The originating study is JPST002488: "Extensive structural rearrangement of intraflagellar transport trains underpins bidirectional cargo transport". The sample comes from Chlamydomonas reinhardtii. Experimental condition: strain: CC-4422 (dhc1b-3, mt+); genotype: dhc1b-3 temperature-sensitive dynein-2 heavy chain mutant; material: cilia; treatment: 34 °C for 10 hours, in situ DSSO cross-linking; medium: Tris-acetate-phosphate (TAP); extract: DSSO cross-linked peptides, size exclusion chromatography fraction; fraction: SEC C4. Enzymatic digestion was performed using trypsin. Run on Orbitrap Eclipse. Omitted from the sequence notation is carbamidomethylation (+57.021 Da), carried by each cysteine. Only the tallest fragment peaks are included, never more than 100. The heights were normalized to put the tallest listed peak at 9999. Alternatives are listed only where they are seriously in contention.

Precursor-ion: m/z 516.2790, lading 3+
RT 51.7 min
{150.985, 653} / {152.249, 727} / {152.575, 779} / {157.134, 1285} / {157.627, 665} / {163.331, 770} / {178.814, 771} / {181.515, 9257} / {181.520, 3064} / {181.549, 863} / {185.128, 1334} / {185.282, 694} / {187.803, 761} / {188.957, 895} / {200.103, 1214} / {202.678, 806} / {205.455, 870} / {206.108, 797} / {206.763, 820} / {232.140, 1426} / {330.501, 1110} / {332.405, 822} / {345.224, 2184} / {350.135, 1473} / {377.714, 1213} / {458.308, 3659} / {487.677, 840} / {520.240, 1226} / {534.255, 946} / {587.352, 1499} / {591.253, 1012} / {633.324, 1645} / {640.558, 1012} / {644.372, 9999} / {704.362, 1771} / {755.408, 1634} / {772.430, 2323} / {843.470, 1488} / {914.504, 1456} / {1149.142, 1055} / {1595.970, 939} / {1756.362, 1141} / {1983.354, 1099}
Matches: {"LADAYVAAQGELLGR": "99%"}
Monoisotopic mass: 1545.8151 Da
Error: +0.0 ppm
Share of listed intensity explained: 52%
Species: Chlamydomonas reinhardtii
Peak identities: a2 = 157.134 | b2 = 185.128 | int AQ = 200.103 | y2 = 232.140 | y3 = 345.224 | int DAY = 350.135 | y7-H2O++ = 377.714 | y4 = 458.308 | b5 = 534.255 | y5 = 587.352 | b6 = 633.324 | y6 = 644.372 | b7 = 704.362 | y7-NH3 = 755.408 | y7 = 772.430 | y8 = 843.470 | y9 = 914.504